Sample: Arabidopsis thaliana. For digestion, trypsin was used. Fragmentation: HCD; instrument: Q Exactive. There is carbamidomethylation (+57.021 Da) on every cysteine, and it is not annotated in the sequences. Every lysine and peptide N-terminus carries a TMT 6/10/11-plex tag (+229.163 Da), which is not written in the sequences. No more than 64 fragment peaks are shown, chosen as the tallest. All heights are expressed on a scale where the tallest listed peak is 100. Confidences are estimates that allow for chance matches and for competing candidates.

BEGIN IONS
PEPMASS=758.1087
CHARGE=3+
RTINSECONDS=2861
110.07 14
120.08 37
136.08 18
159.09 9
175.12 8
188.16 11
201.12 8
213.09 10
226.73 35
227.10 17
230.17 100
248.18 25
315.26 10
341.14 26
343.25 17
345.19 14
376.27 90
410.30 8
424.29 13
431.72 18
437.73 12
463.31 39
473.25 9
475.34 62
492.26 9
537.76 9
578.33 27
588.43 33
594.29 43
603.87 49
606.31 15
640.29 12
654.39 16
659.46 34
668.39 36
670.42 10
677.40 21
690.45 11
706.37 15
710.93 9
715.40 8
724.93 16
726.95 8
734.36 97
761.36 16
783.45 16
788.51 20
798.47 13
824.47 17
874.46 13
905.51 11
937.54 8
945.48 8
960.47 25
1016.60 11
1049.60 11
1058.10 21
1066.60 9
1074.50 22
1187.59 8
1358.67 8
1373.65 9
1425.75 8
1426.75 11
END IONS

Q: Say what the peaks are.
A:
- 376.27: y1 +K
- 463.31: y2 +S
- 578.33: y3 +D
- 677.40: y4 +V
- 824.47: y5 +F
- 937.54: y6 +L
- 1066.60: y7 +E
- 1425.75: y10 +PFD
- 343.25: b1 +L
- 424.29: b3^2 +FK
- 603.87: b6^2 +PFD
- 668.39: b7^2 +E
- 724.93: b8^2 +L
- 798.47: b9^2 +F
- 905.51: b11^2 +VD
- 315.26: a1
- 120.08: immonium F
- 230.17: intact tag
- 1426.75: y10 13C

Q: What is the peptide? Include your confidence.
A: {"LFKPFDELFVDSK": "secure"}

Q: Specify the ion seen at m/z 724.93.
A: m/z 724.93, ion b8^2, the first 8 residues (LFKPFDEL), charge 2+.

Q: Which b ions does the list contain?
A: b1, b3, b6, b7, b8, b9 and b11.

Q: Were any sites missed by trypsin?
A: Missed cleavages: none.

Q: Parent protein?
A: Protein disulfide isomerase-like 1-2 (PDIL1-2, Q9SRG3), residues 213 to 225 (shared; other genes: 1).